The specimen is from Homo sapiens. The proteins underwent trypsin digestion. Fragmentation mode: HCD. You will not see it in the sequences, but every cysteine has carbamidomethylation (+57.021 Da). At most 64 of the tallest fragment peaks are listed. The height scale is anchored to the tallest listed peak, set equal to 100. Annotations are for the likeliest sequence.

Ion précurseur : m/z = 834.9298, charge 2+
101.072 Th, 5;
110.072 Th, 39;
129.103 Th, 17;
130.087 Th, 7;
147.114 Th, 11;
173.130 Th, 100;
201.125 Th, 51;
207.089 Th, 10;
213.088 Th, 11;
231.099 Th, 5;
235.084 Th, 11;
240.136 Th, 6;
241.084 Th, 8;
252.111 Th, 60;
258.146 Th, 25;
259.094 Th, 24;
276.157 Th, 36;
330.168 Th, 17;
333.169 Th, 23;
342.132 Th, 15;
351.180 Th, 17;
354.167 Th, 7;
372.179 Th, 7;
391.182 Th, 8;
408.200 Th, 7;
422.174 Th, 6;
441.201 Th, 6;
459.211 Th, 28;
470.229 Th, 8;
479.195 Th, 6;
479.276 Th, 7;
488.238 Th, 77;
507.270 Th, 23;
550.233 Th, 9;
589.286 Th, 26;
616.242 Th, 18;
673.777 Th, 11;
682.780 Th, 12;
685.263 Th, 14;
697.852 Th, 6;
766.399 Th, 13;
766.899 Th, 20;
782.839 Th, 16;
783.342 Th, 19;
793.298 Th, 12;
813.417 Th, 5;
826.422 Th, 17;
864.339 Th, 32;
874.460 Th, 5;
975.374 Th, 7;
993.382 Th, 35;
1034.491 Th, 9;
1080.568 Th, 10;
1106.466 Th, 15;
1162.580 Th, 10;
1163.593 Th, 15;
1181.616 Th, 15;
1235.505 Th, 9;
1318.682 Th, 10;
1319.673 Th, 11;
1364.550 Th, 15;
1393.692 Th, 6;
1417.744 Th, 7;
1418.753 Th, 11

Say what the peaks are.
  488.238 y4
  252.111 b2
  110.072 imm. H
  276.157 y2
  589.286 y5
  258.146 y2-18
  333.169 b3-18
  507.270 b5
  766.899 y14^2+ isotope
  826.422 precursor-17^2+
  129.103 y1-18
  351.180 b3
  1181.616 b11
  342.132 int(PDE)
  766.399 y14^2+
  235.084 b2-17
  147.114 y1
  213.088 int(PD)
  1418.753 y13 isotope
  1162.580 y10
  1080.568 b10
  1318.682 y12
  1034.491 y9
  391.182 y3
  470.229 y4-18
  130.087 y1-17
  479.276 a5
  1417.744 y13
  408.200 b4
  1393.692 b13
  874.460 y8

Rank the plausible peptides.
HNVGVKCATITPDEK
Posterior probability: 99%

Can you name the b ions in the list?
b2, b3, b4, b5, b10, b11 and b13.